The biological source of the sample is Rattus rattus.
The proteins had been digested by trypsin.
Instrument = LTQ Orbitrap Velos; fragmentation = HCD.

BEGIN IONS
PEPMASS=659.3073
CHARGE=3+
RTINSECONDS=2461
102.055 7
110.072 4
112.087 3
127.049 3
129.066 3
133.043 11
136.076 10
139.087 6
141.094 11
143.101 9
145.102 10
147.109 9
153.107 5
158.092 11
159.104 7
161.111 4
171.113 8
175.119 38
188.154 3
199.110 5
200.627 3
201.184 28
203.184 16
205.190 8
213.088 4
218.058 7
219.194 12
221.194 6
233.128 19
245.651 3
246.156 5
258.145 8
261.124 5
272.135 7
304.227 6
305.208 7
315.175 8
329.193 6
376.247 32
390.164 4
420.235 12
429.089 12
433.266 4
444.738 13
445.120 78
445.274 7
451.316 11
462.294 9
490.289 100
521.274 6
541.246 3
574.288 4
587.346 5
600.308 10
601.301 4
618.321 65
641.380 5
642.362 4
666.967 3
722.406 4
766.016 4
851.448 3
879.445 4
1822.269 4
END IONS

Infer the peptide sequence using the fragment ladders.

Precursor record: m/z 659.3073 | charge 3+ | neutral mass 1974.900 Da.

Here is the y series, read from the C-terminus and starting from water plus a proton (19.018):
y1 175.119: +156.101 = R
y2 246.156: +71.037 = A
y4 420.235: +174.079 = possibly S + S
y5 521.274: +101.039 = T
y6 618.321: +97.047 = P
What remains between the final y ion and the whole peptide (MH+)? 1357.59 = unidentified residues

b series, reading in from the N-terminus, initial value a proton (1.007):
b1 376.247: +375.240 = A with the terminal +304.21
b2 490.289: +114.042 = N
b3 587.346: +97.057 = P
b5 879.445: +292.099 = possibly E + Y (order not shown)

Between the cleavages of b 879.445 and y 618.321, by the precursor mass: 479.15 = unidentified residues

These steps get as far as (itraq8)-ANP<292.099><479.15>PT<174.079>AR, leaving the gaps open.

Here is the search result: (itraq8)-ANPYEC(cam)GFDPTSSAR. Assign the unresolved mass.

YE weighs 292.106, for the gap of 292.099.
C(cam)GFD weighs 479.147, for the gap of 479.15.
SS weighs 174.064, for the gap of 174.079.
Total: 1974.905 Da calculated, 1974.900 Da from the precursor.

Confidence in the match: firm, 99%
Marked peaks:
490.289,b2
618.321,y6
175.119,y1
376.247,b1
233.128,internal PY-28
420.235,y4
158.092,y1-17
133.043,imm(C(cam))
136.076,imm(Y)
600.308,y6-18
462.294,a2
171.113,internal PT-28
315.175,y3-18
305.208,intact tag
218.058,internal C(cam)G
102.055,imm(E)
521.274,y5
261.124,internal PY
246.156,y2
587.346,b3
199.110,internal PT
390.164,internal PYE
879.445,b5
601.301,y6-17
213.088,internal DP
851.448,a5
112.087,imm(R-17)